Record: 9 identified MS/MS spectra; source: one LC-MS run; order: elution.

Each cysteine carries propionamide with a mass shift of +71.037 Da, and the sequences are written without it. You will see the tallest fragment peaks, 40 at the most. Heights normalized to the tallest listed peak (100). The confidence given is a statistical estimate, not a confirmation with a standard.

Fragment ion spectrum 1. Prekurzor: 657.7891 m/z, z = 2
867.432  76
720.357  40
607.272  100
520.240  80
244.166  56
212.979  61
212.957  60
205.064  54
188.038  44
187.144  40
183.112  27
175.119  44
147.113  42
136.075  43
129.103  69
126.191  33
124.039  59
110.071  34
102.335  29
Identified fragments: 607.27 [y5], 520.24 [y4], 867.43 [y7], 129.10 [y1-H2O], 205.06 [b2], 147.11 [y1], 720.36 [y6]
Call: GM(+15.99)NEFISPM(+15.99)EK
ID confidence: confident, 99%
Modified residues: oxidation on M2 and oxidation on M9
Elemental formula: C55H87N13O20S2

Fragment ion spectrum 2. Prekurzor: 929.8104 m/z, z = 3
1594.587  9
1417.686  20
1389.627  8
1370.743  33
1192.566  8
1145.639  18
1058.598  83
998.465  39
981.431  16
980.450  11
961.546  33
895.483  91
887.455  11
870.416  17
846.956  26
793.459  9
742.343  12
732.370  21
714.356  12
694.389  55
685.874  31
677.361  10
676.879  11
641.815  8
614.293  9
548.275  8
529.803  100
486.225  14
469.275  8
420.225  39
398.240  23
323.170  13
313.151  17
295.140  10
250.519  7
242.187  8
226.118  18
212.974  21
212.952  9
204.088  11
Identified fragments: 529.80 [y11++], 895.48 [y19++], 1058.60 [y11], 694.39 [y7], 420.23 [QPPP internal], 998.47 [b9], 1370.74 [y15], 961.55 [y10], 685.87 [y15++], 846.96 [y18++], 398.24 [y4], 1417.69 [b13], 226.12 [QP internal], 1145.64 [y12], 313.15 [PGAS internal], 870.42 [b8], 981.43 [b9-NH3], 323.17 [QPP internal], 714.36 [a7], 742.34 [b7], 980.45 [b9-H2O], 677.36 [y7-NH3], 793.46 [y8], 614.29 [b6], 1192.57 [b11], 469.28 [y5]
Call: GATQQQQQQPPPQPGASPPAVPQAPGPK
ID confidence: confident, 99%
Modified residues: none
Elemental formula: C121H191N37O39

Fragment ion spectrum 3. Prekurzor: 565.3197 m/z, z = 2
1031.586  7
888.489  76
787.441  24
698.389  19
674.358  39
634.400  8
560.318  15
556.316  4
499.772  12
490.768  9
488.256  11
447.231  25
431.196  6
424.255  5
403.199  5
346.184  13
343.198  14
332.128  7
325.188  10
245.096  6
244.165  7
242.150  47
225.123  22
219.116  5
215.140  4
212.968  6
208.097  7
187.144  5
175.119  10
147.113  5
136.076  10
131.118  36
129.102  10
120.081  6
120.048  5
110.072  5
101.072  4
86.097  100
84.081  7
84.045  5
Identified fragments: 86.10 [Imm-L/I], 888.49 [y8], 242.15 [b2], 674.36 [y6], 447.23 [y4], 787.44 [y7], 225.12 [b2-NH3], 560.32 [y5], 343.20 [b3], 346.18 [y3], 499.77 [y9-H2O++], 325.19 [b3-H2O], 175.12 [y1], 84.05 [Imm-Q-NH3], 187.14 [TL-CO internal], 101.07 [Imm-Q], 556.32 [precursor-H2O++], 215.14 [TL internal]
Call: LQTLNLTGNR
ID confidence: confident, 99%
Modified residues: none
Elemental formula: C47H84N16O16
Further peaks fit a co-eluting peptide: SPM(+15.99)VPLPM(+15.99)PK, charge 2, m/z 564.79; its peaks: 147.11 [y1], 244.17 [y2], 332.13 [b3], 431.20 [b4], 488.26 [y4], 698.39 [y6]

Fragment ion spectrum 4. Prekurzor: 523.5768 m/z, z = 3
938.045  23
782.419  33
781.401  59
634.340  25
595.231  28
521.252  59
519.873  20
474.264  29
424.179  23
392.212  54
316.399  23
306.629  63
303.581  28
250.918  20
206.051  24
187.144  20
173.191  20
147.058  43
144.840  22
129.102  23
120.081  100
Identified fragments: 120.08 [Imm-F], 781.40 [y7], 521.25 [y5], 392.21 [y4], 634.34 [y6], 129.10 [y1-H2O]
Call: QWNNCAFLESSAK
ID confidence: probable, 90%
Modified residues: only the fixed ones
Elemental formula: C68H101N19O22S

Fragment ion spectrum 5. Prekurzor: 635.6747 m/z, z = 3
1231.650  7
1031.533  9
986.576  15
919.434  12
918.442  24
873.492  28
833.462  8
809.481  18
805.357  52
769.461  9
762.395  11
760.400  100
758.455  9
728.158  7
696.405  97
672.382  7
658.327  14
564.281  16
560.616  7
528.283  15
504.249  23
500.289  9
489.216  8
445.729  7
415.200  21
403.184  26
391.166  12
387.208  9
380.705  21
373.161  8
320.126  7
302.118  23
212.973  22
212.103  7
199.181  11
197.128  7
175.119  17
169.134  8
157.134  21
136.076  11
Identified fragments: 760.40 [y6], 873.49 [y7], 504.25 [y4], 380.71 [y6++], 175.12 [y1], 986.58 [y8], 919.43 [b9]
Call: NLQASPHGNIIKQNQSR
ID confidence: probable, 90%
Modified residues: none
Elemental formula: C79H133N29O26

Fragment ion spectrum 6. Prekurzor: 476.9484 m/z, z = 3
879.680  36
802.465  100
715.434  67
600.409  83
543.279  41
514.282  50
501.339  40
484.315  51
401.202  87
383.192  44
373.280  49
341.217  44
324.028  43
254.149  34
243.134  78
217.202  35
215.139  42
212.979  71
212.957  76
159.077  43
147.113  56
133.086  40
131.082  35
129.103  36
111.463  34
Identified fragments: 802.47 [y7], 401.20 [b4], 600.41 [y5], 243.13 [IE internal], 715.43 [y6], 147.11 [y1], 484.32 [y4-NH3], 514.28 [b5], 373.28 [y3], 383.19 [b4-H2O], 341.22 [VQL internal], 159.08 [b2], 215.14 [TI internal], 501.34 [y4], 129.10 [y1-H2O], 131.08 [a2], 254.15 [b3-H2O]
Call: GTIEILSDVQLIK
ID confidence: confident, 99%
Modified residues: none
Elemental formula: C64H113N15O21

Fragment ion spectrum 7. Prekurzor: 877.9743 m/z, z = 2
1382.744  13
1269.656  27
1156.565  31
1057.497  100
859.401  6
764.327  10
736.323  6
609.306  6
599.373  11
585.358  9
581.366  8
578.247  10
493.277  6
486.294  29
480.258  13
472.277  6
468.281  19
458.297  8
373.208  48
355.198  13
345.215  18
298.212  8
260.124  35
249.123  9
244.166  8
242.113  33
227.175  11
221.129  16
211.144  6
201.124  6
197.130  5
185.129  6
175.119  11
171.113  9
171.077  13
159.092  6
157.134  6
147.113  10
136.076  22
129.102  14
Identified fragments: 1057.50 [y8], 373.21 [b4], 260.12 [b3], 242.11 [b3-H2O], 1156.57 [y9], 486.29 [b5], 1269.66 [y10], 136.08 [Imm-Y], 468.28 [b5-H2O], 345.22 [a4], 129.10 [y1-H2O], 171.08 [b2-H2O], 480.26 [y3], 355.20 [b4-H2O], 1382.74 [y11], 599.37 [b6], 227.18 [II internal], 578.25 [PTSYE internal], 764.33 [PTSYEW internal], 147.11 [y1], 458.30 [a5], 298.21 [AII internal], 581.37 [b6-H2O], 609.31 [y4], 159.09 [Imm-W], 185.13 [AI internal], 859.40 [y6], 157.13 [AI-CO internal], 197.13 [VP internal]
Call: STAIILVPTSYEWFK
ID confidence: confident, 99%
Modified residues: none
Elemental formula: C85H127N17O23

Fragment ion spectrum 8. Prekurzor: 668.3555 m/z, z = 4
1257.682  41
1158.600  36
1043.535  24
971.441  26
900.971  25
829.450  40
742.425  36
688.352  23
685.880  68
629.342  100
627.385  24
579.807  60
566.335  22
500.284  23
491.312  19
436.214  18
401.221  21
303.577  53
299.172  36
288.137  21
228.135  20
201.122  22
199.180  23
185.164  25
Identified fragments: 629.34 [y11++], 685.88 [y12++], 579.81 [y10++], 1257.68 [y11], 829.45 [y14++], 742.43 [y13++], 1158.60 [y10], 299.17 [b3], 627.39 [y5], 566.34 [b6-H2O], 288.14 [CL internal], 401.22 [CLI internal], 228.14 [b2]
Call: INALTAASEAACLIVSVDETIKNPR
ID confidence: probable, 90%
Modified residues: only the fixed ones
Elemental formula: C114H196N32O39S

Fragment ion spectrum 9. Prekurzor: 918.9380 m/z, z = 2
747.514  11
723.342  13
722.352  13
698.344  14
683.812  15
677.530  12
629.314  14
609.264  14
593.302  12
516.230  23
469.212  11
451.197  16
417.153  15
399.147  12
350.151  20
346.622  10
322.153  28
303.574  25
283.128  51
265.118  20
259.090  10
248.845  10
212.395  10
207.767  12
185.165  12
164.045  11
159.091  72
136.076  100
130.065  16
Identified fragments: 136.08 [Imm-Y], 159.09 [Imm-W], 283.13 [y2], 322.15 [WY-CO internal], 516.23 [b5], 265.12 [y2-H2O], 350.15 [WY internal], 451.20 [y3-H2O], 698.34 [b7-H2O], 629.31 [b6], 399.15 [b4-H2O], 469.21 [y3], 259.09 [EE internal]
Call: ASEEVLSATYGFIWYT
ID confidence: probable, 90%
Modified residues: none
Elemental formula: C87H121N17O27

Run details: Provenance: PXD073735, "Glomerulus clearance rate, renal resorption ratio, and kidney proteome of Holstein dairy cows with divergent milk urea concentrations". Sample origin: Bos taurus. Experimental condition: strain: German Holstein; material: kidney cortex and medulla; medium: total mixed ration, 15% crude protein. Digested with trypsin. MS/MS acquired on Q Exactive HF.